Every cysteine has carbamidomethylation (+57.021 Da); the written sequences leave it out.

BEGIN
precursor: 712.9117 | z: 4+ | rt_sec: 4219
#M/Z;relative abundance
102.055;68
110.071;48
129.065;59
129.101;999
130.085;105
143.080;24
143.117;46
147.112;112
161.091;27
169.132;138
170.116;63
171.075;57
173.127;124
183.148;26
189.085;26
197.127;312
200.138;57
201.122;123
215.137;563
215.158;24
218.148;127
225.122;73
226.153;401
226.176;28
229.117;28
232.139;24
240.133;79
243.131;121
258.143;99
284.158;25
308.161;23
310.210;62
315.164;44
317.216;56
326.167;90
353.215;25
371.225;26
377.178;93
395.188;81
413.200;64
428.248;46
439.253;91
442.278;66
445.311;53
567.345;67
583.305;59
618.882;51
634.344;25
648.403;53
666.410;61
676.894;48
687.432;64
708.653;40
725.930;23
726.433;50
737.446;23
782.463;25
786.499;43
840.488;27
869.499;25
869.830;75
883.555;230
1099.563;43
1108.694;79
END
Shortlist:
1. ELTSLGLKEAKDLVDGAPKPVLEKVAK 90%
Theoretical neutral mass: 2847.6321 Da; Error: -5.1 ppm; Intensity explained: 68%; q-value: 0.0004
What each peak is: 102.055 a1, 129.101 y1-H2O, 130.085 y1-NH3, 147.112 y1, 200.138 y2-H2O, 201.122 y2-NH3, 215.137 a2, 218.148 y2, 225.122 b2-H2O, 240.133 internal SLG-H2O, 243.131 b2, 258.143 internal SLG, 310.210 internal PVL, 315.164 internal AKD, 317.216 y3, 326.167 b3-H2O, 353.215 internal LKE-H2O, 371.225 internal LKE, 413.200 b4-H2O, 428.248 internal GLKE, 439.253 internal PVLE, 442.278 y8²⁺, 445.311 y4, 567.345 internal PVLEK, 583.305 b6-H2O, 618.882 y12²⁺, 634.344 b12-H2O²⁺, 666.410 internal PVLEKV, 687.432 y6, 708.653 precursor-NH3⁴⁺, 725.930 y14²⁺, 782.463 y15²⁺, 786.499 y7, 869.499 y25³⁺, 869.830 y25³⁺ M+1, 883.555 y8, 1108.694 y10

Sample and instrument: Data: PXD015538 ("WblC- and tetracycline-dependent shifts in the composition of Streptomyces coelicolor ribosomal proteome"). Sample from Streptomyces coelicolor A3(2). Proteins were subjected to digestion with trypsin. The mass spectrometer used was Q Exactive, with HCD as the fragmentation method.